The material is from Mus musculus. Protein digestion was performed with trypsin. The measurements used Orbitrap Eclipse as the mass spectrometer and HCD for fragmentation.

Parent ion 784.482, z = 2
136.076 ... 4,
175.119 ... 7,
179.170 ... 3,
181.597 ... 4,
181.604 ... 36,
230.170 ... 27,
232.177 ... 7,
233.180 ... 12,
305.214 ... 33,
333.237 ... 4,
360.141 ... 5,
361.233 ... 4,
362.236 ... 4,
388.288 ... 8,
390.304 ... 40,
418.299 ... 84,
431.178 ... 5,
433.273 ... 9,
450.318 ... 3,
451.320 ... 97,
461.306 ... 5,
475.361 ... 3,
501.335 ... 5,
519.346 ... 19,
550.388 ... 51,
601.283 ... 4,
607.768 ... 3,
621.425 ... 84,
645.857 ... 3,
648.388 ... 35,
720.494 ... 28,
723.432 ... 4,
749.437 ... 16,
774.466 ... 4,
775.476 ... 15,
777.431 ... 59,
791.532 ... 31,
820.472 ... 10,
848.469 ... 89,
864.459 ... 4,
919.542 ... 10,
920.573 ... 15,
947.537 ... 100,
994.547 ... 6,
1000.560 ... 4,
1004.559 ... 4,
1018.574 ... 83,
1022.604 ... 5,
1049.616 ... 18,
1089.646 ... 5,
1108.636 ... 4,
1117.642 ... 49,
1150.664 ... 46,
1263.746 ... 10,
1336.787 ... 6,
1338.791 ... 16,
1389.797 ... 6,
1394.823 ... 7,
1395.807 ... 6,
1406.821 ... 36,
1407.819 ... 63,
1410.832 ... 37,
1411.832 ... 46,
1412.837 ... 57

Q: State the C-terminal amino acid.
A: Lysine, K.

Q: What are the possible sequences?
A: (+304.21)-ITEEAVAVK(+304.21), high

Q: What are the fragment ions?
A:
intact tag	305.214
internal-TEE	360.141
a1	390.304
b1	418.299
internal-TEEA	431.178
y1	451.320
b2-H2O	501.335
b2	519.346
y2	550.388
y3	621.425
b3	648.388
y4	720.494
a4	749.437
prec-H2O^2	775.476
b4	777.431
y5	791.532
a5	820.472
b5	848.469
a6	919.542
y6	920.573
b6	947.537
b7-H2O	1000.560
b7	1018.574
y7	1049.616
a8	1089.646
b8	1117.642
y8	1150.664

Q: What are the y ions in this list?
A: y1, y2, y3, y4, y5, y6, y7 and y8.

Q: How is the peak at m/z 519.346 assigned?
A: At m/z 519.346: b2, corresponding to the first 2 residues (IT), charge 1+.

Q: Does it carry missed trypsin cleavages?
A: None present.